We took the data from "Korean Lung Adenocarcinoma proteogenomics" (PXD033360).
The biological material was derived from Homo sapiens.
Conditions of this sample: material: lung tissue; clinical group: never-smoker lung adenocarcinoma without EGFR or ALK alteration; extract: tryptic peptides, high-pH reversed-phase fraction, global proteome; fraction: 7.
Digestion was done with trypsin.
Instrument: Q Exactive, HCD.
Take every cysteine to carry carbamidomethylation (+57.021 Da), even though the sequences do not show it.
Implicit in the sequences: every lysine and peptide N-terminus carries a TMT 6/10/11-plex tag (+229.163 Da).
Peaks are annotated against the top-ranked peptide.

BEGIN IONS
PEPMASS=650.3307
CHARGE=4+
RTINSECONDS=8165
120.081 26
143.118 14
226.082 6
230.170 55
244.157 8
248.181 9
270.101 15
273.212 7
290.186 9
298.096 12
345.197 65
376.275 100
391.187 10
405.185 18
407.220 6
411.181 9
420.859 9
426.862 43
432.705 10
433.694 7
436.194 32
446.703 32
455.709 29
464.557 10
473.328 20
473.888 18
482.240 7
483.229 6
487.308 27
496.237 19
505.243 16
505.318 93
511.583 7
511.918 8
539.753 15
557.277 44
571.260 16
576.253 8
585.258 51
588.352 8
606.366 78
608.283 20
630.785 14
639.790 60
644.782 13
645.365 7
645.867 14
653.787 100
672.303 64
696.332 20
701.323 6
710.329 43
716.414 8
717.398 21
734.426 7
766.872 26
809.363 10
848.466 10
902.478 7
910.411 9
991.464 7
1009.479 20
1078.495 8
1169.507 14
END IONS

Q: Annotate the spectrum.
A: 376.28 -> y1 +K | 505.32 -> y2 +E | 606.37 -> y3 +T | 734.43 -> y4 +Q | 848.47 -> y5 +N | 345.20 -> b1 +D | 557.28 -> b3 +PD | 672.30 -> b4 +D | 809.36 -> b5 +H | 405.19 -> b5 2+ | 910.41 -> b6 +T | 455.71 -> b6 2+ | 1009.48 -> b7 +V | 505.24 -> b7 2+ | 1169.51 -> b8 +C | 585.26 -> b8 2+ | 653.79 -> b9 2+ +H | 436.19 -> b9 3+ | 710.33 -> b10 2+ +L | 473.89 -> b10 3+ | 766.87 -> b11 2+ +L | 511.58 -> b11 3+ | 487.31 -> y2-H2O | 244.16 -> y2-H2O 2+ | 588.35 -> y3-H2O | 716.41 -> y4-H2O | 717.40 -> y4-NH3 | 902.48 -> y6-NH3 | 446.70 -> b6-H2O 2+ | 991.46 -> b7-H2O | 496.24 -> b7-H2O 2+ | 576.25 -> b8-H2O 2+ | 644.78 -> b9-H2O 2+ | 701.32 -> b10-H2O 2+ | 270.10 -> internal CH-CO | 298.10 -> internal CH | 411.18 -> internal CHL | 120.08 -> immonium F | 230.17 -> cleaved tag | 511.92 -> b11 3+ isotope

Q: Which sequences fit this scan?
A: DPDDHTVCHLLFANQTEK
P(correct): 99%

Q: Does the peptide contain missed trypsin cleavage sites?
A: Missed cleavages: none.

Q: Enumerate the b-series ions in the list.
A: b1, b3, b4, b5, b6, b7, b8, b9, b10 and b11.

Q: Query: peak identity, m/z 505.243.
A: The m/z 505.243 peak is b7 2+, meaning the first 7 residues (DPDDHTV), charge 2+.

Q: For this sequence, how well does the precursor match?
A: The theoretical value, m/z 650.3310, yields a relative error of -0.5 ppm.